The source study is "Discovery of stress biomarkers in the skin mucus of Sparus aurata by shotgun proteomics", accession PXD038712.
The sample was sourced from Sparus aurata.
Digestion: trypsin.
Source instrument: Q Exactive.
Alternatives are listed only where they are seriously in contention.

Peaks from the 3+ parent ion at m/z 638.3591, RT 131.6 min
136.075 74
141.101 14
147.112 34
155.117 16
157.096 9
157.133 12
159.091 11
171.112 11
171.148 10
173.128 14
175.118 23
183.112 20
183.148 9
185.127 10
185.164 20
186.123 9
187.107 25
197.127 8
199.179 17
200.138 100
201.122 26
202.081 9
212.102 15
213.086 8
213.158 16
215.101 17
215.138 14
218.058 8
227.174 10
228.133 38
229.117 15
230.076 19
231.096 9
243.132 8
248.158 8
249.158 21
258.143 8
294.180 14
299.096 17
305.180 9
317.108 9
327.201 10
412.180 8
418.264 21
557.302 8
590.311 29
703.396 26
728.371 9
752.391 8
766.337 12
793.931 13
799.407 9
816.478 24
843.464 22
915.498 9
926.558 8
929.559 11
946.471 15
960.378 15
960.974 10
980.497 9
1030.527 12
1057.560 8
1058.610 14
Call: NIVLDDGKEILLGDLGTK
Conf.: 99%
Chemical formula: C84H145N21O29 | Error: +2.0 ppm | Intensity explained: 37% | Bonds covered: 11 of 17 | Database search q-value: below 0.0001 | Protein: Cofilin 1 (CFL1, A0A671TTS1) | Species: Sparus aurata | Neutral mass: 1912.055 Da
Assigned peaks: 147.112 is y1 +K | 248.158 is y2 +T | 305.180 is y3 +G | 418.264 is y4 +L | 590.311 is y6 +GD | 703.396 is y7 +L | 816.478 is y8 +L | 929.559 is y9 +I | 1058.610 is y10 +E | 793.931 is y15^2 | 843.464 is y16^2 +V | 228.133 is b2 +NI | 327.201 is b3 +V | 201.122 is y4-NH3^2 | 258.143 is y5-H2O^2 | 200.138 is a2